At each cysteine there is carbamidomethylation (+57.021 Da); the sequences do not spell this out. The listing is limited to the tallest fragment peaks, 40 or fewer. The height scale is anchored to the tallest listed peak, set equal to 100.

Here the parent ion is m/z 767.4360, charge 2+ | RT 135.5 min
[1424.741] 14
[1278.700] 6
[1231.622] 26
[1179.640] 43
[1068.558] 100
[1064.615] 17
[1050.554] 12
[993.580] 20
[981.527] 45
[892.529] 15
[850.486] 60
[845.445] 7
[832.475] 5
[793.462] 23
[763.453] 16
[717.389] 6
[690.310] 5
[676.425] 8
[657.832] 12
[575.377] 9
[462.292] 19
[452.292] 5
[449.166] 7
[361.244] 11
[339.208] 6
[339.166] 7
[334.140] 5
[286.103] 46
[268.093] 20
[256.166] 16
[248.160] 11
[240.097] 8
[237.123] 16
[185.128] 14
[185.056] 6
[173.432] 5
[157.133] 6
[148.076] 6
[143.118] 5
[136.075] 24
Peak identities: 339.208: y3 | 452.292: y4 | 793.462: y7 | 892.529: y8 | 993.580: y9 | 1064.615: y10 | 1179.640: y11 | 1278.700: y12 | 185.128: b2 | 256.166: b3 | 157.133: a2
ID: LAAVDATVNQVLASR(+6) 99%
Formula: C59[13C]6H114N20O22
Monoisotopic mass: 1532.8618 Da
Explained intensity: 24%
Backbone bonds with an ion: 9 of 14
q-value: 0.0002
Organism: Homo sapiens

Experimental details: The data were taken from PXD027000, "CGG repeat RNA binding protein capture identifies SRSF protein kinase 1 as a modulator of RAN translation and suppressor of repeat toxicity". The sample comes from Homo sapiens. Conditions of this sample: strain: HEK293T; material: cells; extract: FLAG pull-down of PP7-tagged RNA. Proteolysis was carried out with trypsin. Acquisition details: instrument Orbitrap Fusion, fragmentation HCD.